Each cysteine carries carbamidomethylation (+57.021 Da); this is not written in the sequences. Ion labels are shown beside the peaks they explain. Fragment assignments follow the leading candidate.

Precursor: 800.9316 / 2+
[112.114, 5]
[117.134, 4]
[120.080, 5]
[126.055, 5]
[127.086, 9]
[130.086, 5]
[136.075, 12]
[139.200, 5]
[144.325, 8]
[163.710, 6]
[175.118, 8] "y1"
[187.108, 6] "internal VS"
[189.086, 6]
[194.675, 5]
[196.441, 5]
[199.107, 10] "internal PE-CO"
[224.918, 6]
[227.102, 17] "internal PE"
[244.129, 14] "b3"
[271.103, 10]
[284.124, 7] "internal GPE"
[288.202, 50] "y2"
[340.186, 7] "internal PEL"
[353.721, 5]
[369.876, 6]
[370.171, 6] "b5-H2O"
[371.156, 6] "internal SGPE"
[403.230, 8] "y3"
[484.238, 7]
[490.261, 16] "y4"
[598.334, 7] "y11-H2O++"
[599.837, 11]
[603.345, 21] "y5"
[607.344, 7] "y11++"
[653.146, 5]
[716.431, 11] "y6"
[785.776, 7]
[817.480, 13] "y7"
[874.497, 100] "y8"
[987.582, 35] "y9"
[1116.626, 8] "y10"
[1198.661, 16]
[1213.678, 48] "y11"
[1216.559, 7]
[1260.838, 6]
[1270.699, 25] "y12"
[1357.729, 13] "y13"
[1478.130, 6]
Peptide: SGVSGPELGTILSDLR (99%)
PTMs: none
Molecular formula: C68H117N19O25
Monoisotopic mass: 1599.8468 Da
Error: +1.2 ppm
Bond coverage: 13 of 15
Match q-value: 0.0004
From protein: Si:ch211-243g18.2 (si:ch211-243g18.2, A0A671XZM5)
Location: 230-245
Species: Sparus aurata
Measured neutral mass: 1599.849 Da
Cleavage: one end was not made by the enzyme

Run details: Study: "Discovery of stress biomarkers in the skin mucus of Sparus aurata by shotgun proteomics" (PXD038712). Species sampled: Sparus aurata. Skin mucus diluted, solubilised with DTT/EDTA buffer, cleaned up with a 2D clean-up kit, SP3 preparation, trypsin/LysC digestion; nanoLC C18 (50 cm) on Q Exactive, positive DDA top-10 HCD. Conditions of this sample: material: skin mucus; treatment: hypoxia. Proteins were proteolysed with trypsin. The spectra were recorded on Q Exactive.